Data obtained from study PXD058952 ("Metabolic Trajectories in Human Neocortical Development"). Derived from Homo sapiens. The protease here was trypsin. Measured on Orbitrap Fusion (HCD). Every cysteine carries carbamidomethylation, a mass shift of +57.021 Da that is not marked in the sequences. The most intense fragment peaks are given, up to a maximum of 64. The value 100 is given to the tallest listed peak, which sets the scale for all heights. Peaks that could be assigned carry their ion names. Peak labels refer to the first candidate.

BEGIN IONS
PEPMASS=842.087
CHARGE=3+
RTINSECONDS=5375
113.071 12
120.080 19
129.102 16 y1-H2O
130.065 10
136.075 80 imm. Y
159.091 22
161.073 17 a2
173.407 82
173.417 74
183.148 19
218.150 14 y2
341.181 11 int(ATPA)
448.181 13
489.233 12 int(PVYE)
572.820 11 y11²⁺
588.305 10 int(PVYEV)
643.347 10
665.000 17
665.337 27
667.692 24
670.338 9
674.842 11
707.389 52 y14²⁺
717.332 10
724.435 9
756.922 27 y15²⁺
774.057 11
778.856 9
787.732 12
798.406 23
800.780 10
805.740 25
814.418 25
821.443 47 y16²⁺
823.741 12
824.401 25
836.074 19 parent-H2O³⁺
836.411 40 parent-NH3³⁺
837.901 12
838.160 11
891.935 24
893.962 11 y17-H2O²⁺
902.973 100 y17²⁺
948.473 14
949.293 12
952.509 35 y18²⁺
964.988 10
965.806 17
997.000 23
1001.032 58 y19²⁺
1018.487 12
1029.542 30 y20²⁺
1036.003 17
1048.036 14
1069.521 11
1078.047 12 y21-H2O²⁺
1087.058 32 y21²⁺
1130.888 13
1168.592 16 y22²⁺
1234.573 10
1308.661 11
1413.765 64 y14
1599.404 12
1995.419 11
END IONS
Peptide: GMYDGPVYEVPATPK(+14.02)YATPAPSAK, probability 75%
Neutral mass: 2523.239 Da